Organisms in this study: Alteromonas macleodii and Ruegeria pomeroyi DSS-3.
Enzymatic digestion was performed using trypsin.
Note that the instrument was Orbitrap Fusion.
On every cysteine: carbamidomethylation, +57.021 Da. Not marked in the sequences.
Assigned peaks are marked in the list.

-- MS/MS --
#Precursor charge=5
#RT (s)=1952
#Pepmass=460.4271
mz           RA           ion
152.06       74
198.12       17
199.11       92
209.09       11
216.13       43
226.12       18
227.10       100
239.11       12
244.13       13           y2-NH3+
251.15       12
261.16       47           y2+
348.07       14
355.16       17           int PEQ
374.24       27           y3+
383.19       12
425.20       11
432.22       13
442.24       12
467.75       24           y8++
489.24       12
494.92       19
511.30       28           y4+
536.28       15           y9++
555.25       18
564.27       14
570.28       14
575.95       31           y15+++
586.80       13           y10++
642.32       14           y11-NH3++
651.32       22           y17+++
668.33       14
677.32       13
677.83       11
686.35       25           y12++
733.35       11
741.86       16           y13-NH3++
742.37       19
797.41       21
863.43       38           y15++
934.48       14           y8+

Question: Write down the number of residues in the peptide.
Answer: Its length is 20 residues.

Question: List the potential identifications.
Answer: MSKPEPEQAQTHHNTAHLNK
Probability correct: 99%

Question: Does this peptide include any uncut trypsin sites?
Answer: No site was missed.

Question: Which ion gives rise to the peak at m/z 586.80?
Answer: That peak, m/z 586.80, is y10++: the last 10 residues (THHNTAHLNK), charge 2+.

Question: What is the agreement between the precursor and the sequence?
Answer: Against the calculated m/z of 460.4267, the error is +0.9 ppm.

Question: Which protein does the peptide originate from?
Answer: ATPase, putative (SPO3089, Q5LNW4, Ruegeria pomeroyi), residues 132 to 151.